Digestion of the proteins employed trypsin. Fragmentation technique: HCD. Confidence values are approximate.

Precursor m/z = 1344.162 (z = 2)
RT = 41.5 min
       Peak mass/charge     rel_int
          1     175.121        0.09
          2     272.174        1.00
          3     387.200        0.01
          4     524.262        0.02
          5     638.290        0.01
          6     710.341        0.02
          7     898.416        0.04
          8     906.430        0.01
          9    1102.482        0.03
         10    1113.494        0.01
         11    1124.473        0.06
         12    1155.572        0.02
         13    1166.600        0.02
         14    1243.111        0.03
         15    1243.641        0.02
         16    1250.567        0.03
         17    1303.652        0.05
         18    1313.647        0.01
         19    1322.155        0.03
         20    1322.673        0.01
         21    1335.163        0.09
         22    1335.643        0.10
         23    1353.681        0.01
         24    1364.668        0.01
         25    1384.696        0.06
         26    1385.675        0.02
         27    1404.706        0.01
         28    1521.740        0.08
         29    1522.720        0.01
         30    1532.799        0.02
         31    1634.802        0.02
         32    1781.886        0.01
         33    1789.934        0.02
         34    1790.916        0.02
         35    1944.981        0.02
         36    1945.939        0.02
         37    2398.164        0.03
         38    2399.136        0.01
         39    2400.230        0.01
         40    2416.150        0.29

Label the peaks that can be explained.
{"175.121": "y1 +R", "272.174": "y2 +P", "387.200": "y3 +D", "524.262": "y4 +H", "710.341": "y5 +W", "898.416": "y7 +ST", "1155.572": "y10 +TGV", "1384.696": "y12 +TQ", "1521.740": "y13 +H", "1634.802": "y14 +L", "1781.886": "y15 +F", "1944.981": "y16 +Y", "1243.111": "y21^2", "906.430": "b8", "1166.600": "b10 +FL", "1303.652": "b11 +H", "1404.706": "b12 +T", "1789.934": "b16", "2416.150": "b21", "2398.164": "b21-H2O", "2399.136": "b21-NH3", "1335.163": "parent-H2O^2", "1335.643": "parent-NH3^2"}

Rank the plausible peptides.
1. TTQQGQVYFLHTQTGVSTWHDPR (99%)